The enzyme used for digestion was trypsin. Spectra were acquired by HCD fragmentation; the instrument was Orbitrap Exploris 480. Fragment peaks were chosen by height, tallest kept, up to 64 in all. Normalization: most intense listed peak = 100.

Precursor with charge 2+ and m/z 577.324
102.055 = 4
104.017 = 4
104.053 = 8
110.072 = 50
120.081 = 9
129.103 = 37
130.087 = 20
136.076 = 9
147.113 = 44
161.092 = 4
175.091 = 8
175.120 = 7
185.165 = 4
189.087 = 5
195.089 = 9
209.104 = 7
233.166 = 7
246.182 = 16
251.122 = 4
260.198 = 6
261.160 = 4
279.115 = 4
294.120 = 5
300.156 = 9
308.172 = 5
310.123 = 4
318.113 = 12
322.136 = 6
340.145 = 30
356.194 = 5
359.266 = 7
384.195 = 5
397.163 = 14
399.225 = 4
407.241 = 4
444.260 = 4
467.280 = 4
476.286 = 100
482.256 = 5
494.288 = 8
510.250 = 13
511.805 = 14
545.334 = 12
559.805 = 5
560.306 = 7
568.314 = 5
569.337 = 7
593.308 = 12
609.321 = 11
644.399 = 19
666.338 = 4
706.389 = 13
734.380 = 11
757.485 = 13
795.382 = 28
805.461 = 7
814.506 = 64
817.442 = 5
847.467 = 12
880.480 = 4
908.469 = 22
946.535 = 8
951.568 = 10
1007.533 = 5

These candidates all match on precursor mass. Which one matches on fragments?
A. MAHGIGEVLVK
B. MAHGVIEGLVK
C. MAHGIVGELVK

Best fit: C
Count the b and y ions that match: 15 for A, 15 for B and 18 for C.

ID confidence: confident, 99%
What each peak is:
y9++ 476.286
y8 814.506
immonium H 110.072
y1 147.113
y1-H2O 129.103
b3 340.145
b8 795.382
b9 908.469
y1-NH3 130.087
y6 644.399
y2 246.182
b4 397.163
y10++ 511.805
y7 757.485
b5 510.250
y5 545.334
b6 609.321
y9 951.568
internal-GEL 300.156
internal-HG 195.089
immonium M 104.053
a2 175.091
y3 359.266
internal-AH 209.104
b3-H2O 322.136
b10 1007.533
a5 482.256
internal-HGI 308.172
p-H2O++ 568.314
internal-IVGE 399.225
y9-H2O++ 467.280
immonium E 102.055
internal-HGIV 407.241
b7 666.338